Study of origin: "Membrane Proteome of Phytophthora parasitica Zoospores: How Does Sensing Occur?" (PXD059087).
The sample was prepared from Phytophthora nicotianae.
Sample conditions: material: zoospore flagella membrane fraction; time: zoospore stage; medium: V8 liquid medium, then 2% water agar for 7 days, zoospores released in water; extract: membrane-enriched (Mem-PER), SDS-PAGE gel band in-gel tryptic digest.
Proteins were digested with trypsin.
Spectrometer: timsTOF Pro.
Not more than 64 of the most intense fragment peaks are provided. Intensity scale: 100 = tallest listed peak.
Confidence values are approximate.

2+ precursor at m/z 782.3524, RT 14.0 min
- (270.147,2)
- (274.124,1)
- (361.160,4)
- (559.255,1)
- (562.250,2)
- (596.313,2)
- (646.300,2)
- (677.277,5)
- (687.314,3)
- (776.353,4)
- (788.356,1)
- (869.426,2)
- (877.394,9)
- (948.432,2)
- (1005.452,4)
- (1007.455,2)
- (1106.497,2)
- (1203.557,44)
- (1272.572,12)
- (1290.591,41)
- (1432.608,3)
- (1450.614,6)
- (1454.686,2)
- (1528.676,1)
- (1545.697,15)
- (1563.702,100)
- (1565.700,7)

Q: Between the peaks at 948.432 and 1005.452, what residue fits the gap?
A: The two peaks differ by 57.020; this matches glycine (G), residue mass 57.021.

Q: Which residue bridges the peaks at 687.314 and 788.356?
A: A difference of 101.042 is observed; it matches threonine (T), residue mass 101.048.

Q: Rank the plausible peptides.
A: LC[Carbamidomethyl]SPTGATVDEEER, probability 0.99

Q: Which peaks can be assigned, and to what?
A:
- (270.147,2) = ?
- (274.124,1) = b2+
- (361.160,4) = b3+
- (559.255,1) = b5+
- (562.250,2) = y4+
- (596.313,2) = ?
- (646.300,2) = ?
- (677.277,5) = y5+
- (687.314,3) = b7+
- (776.353,4) = y6+
- (788.356,1) = b8+
- (869.426,2) = b9-H2O+
- (877.394,9) = y7+
- (948.432,2) = y8+
- (1005.452,4) = y9+
- (1007.455,2) = ?
- (1106.497,2) = y10+
- (1203.557,44) = y11+
- (1272.572,12) = y12-H2O+
- (1290.591,41) = y12+
- (1432.608,3) = y13-H2O+
- (1450.614,6) = y13+
- (1454.686,2) = ?
- (1528.676,1) = ?
- (1545.697,15) = ?
- (1563.702,100) = prec+
- (1565.700,7) = ?

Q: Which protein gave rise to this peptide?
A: ELMO domain-containing protein (L914_20071, W2MA77), residues 42 to 55; number of other genes with the same peptide: 2.

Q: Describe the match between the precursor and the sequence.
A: The calculated m/z is 782.3514, so the error is +1.3 ppm.